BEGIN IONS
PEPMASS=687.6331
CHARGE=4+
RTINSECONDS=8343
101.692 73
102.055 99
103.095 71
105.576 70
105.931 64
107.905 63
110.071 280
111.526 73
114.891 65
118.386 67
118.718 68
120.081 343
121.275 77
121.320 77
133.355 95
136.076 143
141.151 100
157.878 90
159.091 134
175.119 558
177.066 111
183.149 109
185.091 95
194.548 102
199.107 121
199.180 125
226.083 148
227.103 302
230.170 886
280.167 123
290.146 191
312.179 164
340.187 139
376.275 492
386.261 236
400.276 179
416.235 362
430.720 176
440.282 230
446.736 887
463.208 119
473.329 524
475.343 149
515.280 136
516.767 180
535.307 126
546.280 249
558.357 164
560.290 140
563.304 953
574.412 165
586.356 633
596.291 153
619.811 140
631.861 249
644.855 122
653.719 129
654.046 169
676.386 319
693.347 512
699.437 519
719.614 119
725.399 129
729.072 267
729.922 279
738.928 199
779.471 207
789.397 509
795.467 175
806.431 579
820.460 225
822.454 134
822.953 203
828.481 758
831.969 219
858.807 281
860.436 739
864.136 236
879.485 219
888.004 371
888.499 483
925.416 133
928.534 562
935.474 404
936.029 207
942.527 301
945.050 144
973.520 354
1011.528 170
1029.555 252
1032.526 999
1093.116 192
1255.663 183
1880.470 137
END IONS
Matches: {"[+229.1629]-DAFPEAIIIK[+229.1629]PSDIFGREDR": "fairly high, 90%"}
Modified residues: a TMT 6/10/11-plex tag on the N-terminus and a TMT 6/10/11-plex tag on K10 | Chemical formula: C119[13C]8H201N29[15N]2O36 | Precursor mass error: -1.0 ppm | Explained intensity: 37% | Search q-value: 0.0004 | Neutral mass: 2746.503 Da
Marked peaks: 102.055 -> immonium E; 120.081 -> immonium F; 175.119 -> y1; 230.170 -> tag ion; 290.146 -> y2; 416.235 -> b2; 446.736 -> y7 2+; 535.307 -> a3; 563.304 -> b3; 596.291 -> y10 2+; 653.719 -> y15 3+; 729.072 -> y17 3+; 789.397 -> b5; 822.454 -> y12-H2O 2+; 822.953 -> y12-NH3 2+; 860.436 -> b6; 879.485 -> y13-NH3 2+; 888.004 -> y13 2+; 888.499 -> y13 2+ 13C; 928.534 -> b13 2+; 936.029 -> y14-NH3 2+; 973.520 -> b7; 1093.116 -> y17 2+

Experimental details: Species sampled: Felis catus. Recorded for this sample: material: kidney medulla. Proteolytic enzyme: trypsin. Measurements were performed with Orbitrap Fusion Lumos as the instrument.